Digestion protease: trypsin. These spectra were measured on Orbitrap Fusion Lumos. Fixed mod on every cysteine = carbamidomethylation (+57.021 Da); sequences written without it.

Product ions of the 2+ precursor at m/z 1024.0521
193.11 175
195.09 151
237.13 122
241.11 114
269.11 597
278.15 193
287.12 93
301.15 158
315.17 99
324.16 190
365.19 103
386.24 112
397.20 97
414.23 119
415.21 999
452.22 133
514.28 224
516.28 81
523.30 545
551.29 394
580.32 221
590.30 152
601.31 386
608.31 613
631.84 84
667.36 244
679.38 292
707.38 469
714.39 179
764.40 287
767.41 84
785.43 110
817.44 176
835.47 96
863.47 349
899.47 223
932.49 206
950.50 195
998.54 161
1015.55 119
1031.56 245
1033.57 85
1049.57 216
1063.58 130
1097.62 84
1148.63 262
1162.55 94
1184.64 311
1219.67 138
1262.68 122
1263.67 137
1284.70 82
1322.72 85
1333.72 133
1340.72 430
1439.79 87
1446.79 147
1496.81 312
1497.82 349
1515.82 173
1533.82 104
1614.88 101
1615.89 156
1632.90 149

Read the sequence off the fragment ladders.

In neutral form, the 2+ precursor at m/z 1024.0521 has a mass of 2046.090 Da.

y ions, from the C-terminus, starting at water plus a proton (19.018):
y2 278.15: +259.13 = a gap consistent with K + M
y3 415.21: +137.06 = H
y4 514.28: +99.07 = V
y5 601.31: +87.03 = S
y6 714.39: +113.08 = L/I
y7 785.43: +71.04 = A
y8 899.47: +114.04 = N
y9 998.54: +99.07 = V
y11 1184.64: +186.10 = a gap consistent with S + V
y13 1340.72: +156.08 = a gap consistent with G + V
y14 1439.79: +99.07 = V
y15 1496.81: +57.02 = G
Going from the last y ion to the whole peptide (MH+): 550.29 = a stretch that the mass alone does not identify

Start at 1.007 (a proton) and follow the b series from the N-terminus:
b? 301.15: +300.14 = a stretch that the mass alone does not identify
b? 414.23: +113.08 = L/I
b? 551.29: +137.06 = H
b? 608.31: +57.02 = G
b? 707.38: +99.07 = V
b? 764.40: +57.02 = G
b? 863.47: +99.07 = V
b? 950.50: +87.03 = S
b? 1049.57: +99.07 = V
b? 1148.63: +99.06 = V
b? 1262.68: +114.05 = N
b? 1333.72: +71.04 = A
b? 1446.79: +113.07 = L/I
b? 1533.82: +87.03 = S
b? 1632.90: +99.08 = V
Last b -> MH+ - H2O (whole peptide): 396.19 = a stretch that the mass alone does not identify

Result: [300.14 Da]LHGVGVSVVNALSVH[259.13 Da], incomplete where a mass is shown. Read L as L or I.

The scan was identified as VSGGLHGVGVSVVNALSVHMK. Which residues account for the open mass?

300.14 = VSGG (calculated 300.143)
259.13 = MK (calculated 259.135)
Whole peptide: calculated 2046.104 Da, measured 2046.090.

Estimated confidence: firm, 99%
Explained peaks: 195.09 = int. HG; 237.13 = int. VH; 241.11 = int. HM-CO; 269.11 = int. HM; 278.15 = y2; 301.15 = b4; 315.17 = int. SGGL; 324.16 = int. SVH; 365.19 = int. GGLH; 386.24 = a5; 397.20 = y3-H2O; 414.23 = b5; 415.21 = y3; 514.28 = y4; 516.28 = b12-H2O^2+; 523.30 = a6; 551.29 = b6; 580.32 = a7; 590.30 = b7-H2O; 601.31 = y5; 608.31 = b7; 631.84 = b14^2+; 667.36 = b15^2+; 679.38 = a8; 707.38 = b8; 714.39 = y6; 764.40 = b9; 767.41 = b17^2+; 785.43 = y7; 817.44 = y16^2+; 835.47 = a10; 863.47 = b10; 899.47 = y8; 932.49 = b11-H2O; 950.50 = b11; 998.54 = y9; 1031.56 = b12-H2O; 1049.57 = b12; 1148.63 = b13; 1184.64 = y11; 1262.68 = b14; 1263.67 = b14 isotope; 1322.72 = y13-H2O; 1333.72 = b15; 1340.72 = y13; 1439.79 = y14; 1446.79 = b16; 1496.81 = y15; 1497.82 = y15 isotope; 1515.82 = b17-H2O; 1533.82 = b17; 1614.88 = b18-H2O; 1615.89 = b18-H2O isotope; 1632.90 = b18